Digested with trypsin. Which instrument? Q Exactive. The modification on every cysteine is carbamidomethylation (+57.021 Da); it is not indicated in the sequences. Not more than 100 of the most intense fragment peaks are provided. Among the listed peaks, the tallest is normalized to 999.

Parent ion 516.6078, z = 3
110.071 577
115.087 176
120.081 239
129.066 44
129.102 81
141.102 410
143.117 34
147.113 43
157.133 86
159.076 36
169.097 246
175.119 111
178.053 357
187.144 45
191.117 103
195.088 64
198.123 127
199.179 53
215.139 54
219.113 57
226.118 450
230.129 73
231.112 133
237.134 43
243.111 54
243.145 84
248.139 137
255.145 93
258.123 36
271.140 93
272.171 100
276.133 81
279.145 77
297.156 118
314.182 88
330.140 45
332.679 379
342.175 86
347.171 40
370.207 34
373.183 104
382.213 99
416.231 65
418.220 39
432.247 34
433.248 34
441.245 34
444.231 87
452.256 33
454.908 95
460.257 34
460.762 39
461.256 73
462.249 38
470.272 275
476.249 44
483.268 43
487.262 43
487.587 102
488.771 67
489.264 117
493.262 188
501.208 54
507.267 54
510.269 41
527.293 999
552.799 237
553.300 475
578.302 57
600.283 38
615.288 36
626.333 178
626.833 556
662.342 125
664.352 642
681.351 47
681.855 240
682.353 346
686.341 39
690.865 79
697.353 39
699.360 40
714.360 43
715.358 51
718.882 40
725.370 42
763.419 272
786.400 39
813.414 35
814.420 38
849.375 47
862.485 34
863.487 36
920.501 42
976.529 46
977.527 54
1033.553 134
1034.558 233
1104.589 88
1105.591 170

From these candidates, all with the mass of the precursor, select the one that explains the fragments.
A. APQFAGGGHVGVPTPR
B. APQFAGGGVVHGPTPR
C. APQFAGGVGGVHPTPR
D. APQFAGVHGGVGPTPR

B fits best.

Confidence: 99%
Fragment ions: 110.071 [immonium H] | 120.081 [immonium F] | 129.066 [internal AG] | 141.102 [a2+] | 169.097 [b2+] | 175.119 [y1+] | 191.117 [internal FA-CO] | 195.088 [internal HG] | 198.123 [internal PQ-CO] | 219.113 [internal FA] | 226.118 [internal PQ] | 237.134 [internal VH] | 243.111 [internal AGGG] | 248.139 [internal QF-CO] | 255.145 [y2-NH3+] | 271.140 [internal GGGV] | 272.171 [y2+] | 276.133 [internal QF] | 279.145 [b3-H2O+] | 297.156 [b3+] | 332.679 [y6++] | 347.171 [internal QFA] | 382.213 [y7++] | 460.257 [y9++] | 460.762 [y9++ 13C] | 470.272 [y4+] | 488.771 [y10++] | 510.269 [y5-NH3+] | 527.293 [y5+] | 552.799 [y12++] | 626.333 [y13++] | 664.352 [y6+] | 681.351 [y14-H2O++] | 681.855 [y14-NH3++] | 682.353 [y14-NH3++ 13C] | 763.419 [y7+] | 862.485 [y8+] | 863.487 [y8+ 13C] | 976.529 [y10+] | 977.527 [y10+ 13C] | 1033.553 [y11+] | 1104.589 [y12+]